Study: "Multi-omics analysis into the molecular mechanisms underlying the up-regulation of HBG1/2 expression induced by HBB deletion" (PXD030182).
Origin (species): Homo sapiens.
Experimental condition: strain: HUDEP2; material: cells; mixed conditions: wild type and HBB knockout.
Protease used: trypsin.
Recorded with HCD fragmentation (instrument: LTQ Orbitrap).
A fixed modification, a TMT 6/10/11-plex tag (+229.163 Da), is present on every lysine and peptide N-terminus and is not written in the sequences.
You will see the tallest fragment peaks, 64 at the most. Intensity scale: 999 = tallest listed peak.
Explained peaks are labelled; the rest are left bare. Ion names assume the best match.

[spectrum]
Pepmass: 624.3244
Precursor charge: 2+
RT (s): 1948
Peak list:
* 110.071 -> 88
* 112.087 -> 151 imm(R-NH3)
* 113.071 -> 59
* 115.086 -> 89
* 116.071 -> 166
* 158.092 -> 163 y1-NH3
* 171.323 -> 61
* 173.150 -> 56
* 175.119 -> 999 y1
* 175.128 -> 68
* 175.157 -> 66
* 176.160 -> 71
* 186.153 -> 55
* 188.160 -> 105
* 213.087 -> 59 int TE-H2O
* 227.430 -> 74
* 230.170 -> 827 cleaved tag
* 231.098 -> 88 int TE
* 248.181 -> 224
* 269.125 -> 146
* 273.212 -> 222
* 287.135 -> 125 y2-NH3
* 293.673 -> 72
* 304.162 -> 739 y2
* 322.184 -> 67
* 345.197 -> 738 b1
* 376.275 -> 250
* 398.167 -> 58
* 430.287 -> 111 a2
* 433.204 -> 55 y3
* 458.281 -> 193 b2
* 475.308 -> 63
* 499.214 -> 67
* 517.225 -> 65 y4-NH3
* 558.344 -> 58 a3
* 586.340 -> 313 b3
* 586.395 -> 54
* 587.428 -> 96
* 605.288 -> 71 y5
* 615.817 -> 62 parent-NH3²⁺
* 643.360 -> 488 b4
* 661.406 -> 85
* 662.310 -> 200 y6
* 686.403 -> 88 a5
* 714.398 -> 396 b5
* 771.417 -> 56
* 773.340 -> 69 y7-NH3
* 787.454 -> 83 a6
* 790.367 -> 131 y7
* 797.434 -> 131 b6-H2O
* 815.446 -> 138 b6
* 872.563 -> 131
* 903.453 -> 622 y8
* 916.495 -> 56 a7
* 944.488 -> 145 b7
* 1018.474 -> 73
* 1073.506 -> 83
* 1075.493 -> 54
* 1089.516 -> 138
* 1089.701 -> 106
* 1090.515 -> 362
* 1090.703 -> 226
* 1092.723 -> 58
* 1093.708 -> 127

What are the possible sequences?
DLQGATEER
Confidence: confident

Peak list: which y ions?
y1, y2, y3, y5, y6, y7 and y8.